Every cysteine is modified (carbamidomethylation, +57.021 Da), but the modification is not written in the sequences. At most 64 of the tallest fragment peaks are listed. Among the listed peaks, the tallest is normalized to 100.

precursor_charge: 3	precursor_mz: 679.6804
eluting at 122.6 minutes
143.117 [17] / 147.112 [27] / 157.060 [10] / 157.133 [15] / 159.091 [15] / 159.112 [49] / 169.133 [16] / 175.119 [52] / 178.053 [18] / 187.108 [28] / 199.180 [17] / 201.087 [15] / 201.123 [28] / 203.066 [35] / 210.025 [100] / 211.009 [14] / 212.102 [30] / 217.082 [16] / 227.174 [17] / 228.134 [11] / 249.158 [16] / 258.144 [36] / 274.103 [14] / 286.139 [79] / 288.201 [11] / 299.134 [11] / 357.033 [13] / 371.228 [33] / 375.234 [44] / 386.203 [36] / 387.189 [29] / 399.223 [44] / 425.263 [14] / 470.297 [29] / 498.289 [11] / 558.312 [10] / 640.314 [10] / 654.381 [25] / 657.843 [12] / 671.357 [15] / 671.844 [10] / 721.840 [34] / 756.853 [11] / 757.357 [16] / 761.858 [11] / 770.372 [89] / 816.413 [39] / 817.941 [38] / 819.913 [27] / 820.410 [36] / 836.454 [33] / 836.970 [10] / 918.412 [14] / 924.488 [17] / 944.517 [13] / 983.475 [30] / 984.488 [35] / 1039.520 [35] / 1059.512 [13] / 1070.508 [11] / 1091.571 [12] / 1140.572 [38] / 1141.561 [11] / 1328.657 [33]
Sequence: N[Deamidated]GLLVPNSTTDEELQHLR [95%]
Modified residues: deamidation on N1
Calculated monoisotopic mass: 2036.0174 Da
Matched intensity: 39%
Bonds covered: 11 of 17
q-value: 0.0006
Protein: Eukaryotic translation initiation factor 6 (eIF6, P56538)
Protein positions: 68-85
Measured neutral mass: 2036.019 Da
Order not fixed by the main ion series: N1-L3, S8-T9, E12-Q15
Assignments: y1 (175.119); a3 (258.144); b3 (286.139); y2 (288.201); internal-PNS (299.134); a4 (371.228); b4 (399.223); y3 (425.263); a5 (470.297); b5 (498.289); y12^2 (721.840); y13-17^2 (761.858); y13^2 (770.372); y14^2 (819.913); y14^2+i (820.410); y7 (924.488); y8 (1039.520); y9 (1140.572); y11 (1328.657)

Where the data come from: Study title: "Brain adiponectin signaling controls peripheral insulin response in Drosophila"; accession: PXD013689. Species of origin: Drosophila melanogaster. enzyme=trypsin. Note that the instrument was Q Exactive.